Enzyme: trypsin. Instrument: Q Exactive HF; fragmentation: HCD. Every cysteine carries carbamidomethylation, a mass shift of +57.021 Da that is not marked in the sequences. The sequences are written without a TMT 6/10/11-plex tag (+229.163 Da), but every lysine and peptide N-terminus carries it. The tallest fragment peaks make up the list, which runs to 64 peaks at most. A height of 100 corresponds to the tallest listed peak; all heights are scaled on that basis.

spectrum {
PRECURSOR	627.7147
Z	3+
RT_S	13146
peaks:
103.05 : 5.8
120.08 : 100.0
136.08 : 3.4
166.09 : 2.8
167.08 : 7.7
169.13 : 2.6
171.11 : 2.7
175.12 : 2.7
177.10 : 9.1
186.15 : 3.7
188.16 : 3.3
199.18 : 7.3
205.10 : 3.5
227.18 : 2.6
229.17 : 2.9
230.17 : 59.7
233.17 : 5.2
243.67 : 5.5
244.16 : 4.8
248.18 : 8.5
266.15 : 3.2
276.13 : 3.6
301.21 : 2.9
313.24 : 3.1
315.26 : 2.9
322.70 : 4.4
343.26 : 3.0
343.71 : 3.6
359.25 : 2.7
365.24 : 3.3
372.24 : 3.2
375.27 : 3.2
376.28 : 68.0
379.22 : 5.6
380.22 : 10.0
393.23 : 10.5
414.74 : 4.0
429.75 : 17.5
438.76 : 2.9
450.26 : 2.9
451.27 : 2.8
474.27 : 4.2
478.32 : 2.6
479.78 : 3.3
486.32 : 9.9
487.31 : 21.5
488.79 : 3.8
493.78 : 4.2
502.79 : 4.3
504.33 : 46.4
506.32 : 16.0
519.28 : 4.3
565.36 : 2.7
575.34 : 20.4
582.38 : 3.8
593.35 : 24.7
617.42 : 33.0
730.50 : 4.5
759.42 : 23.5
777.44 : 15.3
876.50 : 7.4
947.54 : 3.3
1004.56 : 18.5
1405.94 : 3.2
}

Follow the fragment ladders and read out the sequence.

The precursor, m/z 627.7147 with charge state 3+, has neutral mass 1880.122 Da.

From a start of water plus a proton (19.018), the y ions read from the C-terminal end:
y1 376.28: +357.26 = K(+229.16)
y2 504.33: +128.05 = Q
y3 617.42: +113.09 = L/I
y4 730.50: +113.08 = L/I
Mass difference, last y ion to MH+: 1150.63 = a gap (residues unknown)

b series, N-terminal end first, starting from the mass of a proton (1.007):
b1 393.23: +392.22 = Y with the terminal +229.16
b2 506.32: +113.09 = L/I
b3 593.35: +87.03 = S
b5 777.44: +184.09 = possibly P + S
b6 876.50: +99.06 = V
b7 947.54: +71.04 = A
b8 1004.56: +57.02 = G

Across the two ladders, b 1004.56 to the complement of y 730.50: 147.08 = F

Result: YLS<184.09>VAGFLLQK, incomplete where a mass is shown. L is written for L/I.

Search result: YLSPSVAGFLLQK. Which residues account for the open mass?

184.09: PS, 184.085 by calculation
The peptide's calculated mass is 1880.118 Da.

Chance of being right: 0.99
Ions assigned:
376.28	y1+
504.33	y2+
617.42	y3+
730.50	y4+
393.23	b1+
506.32	b2+
593.35	b3+
777.44	b5+
876.50	b6+
947.54	b7+
1004.56	b8+
359.25	y1-NH3+
486.32	y2-H2O+
487.31	y2-NH3+
244.16	y2-NH3++
575.34	b3-H2O+
759.42	b5-H2O+
365.24	a1+
478.32	a2+
565.36	a3+
171.11	int(VA)
177.10	int(GF-CO)
199.18	int(LL-CO)
205.10	int(GF)
227.18	int(LL)
276.13	int(AGF)
120.08	imm F
136.08	imm Y
230.17	intact tag